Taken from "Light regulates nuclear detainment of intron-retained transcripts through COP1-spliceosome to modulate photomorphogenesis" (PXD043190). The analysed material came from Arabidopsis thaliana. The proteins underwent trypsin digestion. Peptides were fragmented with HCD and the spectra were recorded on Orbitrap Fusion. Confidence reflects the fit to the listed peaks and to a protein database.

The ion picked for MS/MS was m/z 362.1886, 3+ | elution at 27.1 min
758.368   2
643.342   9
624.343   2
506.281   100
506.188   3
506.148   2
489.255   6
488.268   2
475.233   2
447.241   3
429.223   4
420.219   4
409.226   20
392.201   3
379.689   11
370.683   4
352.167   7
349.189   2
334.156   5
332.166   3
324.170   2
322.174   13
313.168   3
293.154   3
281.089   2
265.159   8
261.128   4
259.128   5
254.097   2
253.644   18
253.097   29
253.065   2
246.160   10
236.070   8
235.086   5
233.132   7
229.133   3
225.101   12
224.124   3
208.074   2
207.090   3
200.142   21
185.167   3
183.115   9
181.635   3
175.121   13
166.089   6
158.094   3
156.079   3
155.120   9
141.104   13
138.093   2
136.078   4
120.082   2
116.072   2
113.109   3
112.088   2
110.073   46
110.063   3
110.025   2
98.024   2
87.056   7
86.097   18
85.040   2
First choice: NLVDHPYAR
Match confidence: 99%
Alternative assignments: none
Formula: C48H73N15O14
Calculated mass: 1083.5461 Da
Intensity explained: 75%
Bonds covered: 7 of 8
Fragment assignments: imm. L/I = 86.097; a1 = 87.056; imm. H = 110.073; imm. R-NH3 = 112.088; imm. Y = 136.078; y1-NH3 = 158.094; y1 = 175.121; a2 = 200.142; int DH-CO = 225.101; y2-NH3 = 229.133; int PY-CO = 233.132; y2 = 246.160; int DH = 253.097; y4++ = 253.644; int PY = 261.128; y5++ = 322.174; int PYA = 332.166; int VDH = 352.167; y6-H2O++ = 370.683; y6++ = 379.689; y3-NH3 = 392.201; y3 = 409.226; y7-H2O++ = 420.219; y7++ = 429.223; y4-H2O = 488.268; y4-NH3 = 489.255; y4 = 506.281; y5 = 643.342; y6 = 758.368